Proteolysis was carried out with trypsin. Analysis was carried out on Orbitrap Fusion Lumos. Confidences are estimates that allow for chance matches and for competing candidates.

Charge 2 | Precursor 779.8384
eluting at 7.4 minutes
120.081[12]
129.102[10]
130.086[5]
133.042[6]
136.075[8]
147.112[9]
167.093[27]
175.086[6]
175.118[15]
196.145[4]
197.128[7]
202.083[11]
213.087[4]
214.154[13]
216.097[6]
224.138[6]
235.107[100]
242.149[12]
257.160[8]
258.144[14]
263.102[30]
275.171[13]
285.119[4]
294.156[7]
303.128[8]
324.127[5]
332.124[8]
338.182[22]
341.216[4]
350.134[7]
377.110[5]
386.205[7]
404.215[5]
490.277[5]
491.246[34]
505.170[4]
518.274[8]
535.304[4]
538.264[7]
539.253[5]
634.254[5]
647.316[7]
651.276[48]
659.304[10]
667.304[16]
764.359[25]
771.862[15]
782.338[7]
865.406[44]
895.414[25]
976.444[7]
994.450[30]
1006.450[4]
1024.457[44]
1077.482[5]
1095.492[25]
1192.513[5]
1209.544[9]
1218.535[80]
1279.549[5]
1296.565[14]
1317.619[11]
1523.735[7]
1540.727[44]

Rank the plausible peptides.
DFSNTETLC(cam)SEQK
Posterior probability: 0.99

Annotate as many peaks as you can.
mz,ion
147.112,y1
275.171,y2
404.215,y3
491.246,y4
651.276,y5
764.359,y6
865.406,y7
994.450,y8
1095.492,y9
1209.544,y10
1296.565,y11
263.102,b2
350.134,b3
129.102,y1-H2O
130.086,y1-NH3
257.160,y2-H2O
258.144,y2-NH3
386.205,y3-H2O
634.254,y5-NH3
976.444,y8-H2O
1077.482,y9-H2O
1192.513,y10-NH3
1279.549,y11-NH3
332.124,b3-H2O
235.107,a2
202.083,int. SN
216.097,int. NT
285.119,int. SNT-H2O
303.128,int. SNT
377.110,int. C(cam)SE
505.170,int. C(cam)SEQ
120.081,Imm-F
133.042,Imm-C(cam)

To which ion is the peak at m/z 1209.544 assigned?
At m/z 1209.544: y10, corresponding to the last 10 residues (NTETLCSEQK), charge 1+.

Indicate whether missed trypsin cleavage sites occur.
No.

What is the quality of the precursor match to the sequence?
The theoretical m/z is 779.8381, which gives an error of +0.3 ppm.

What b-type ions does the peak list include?
b2 and b3.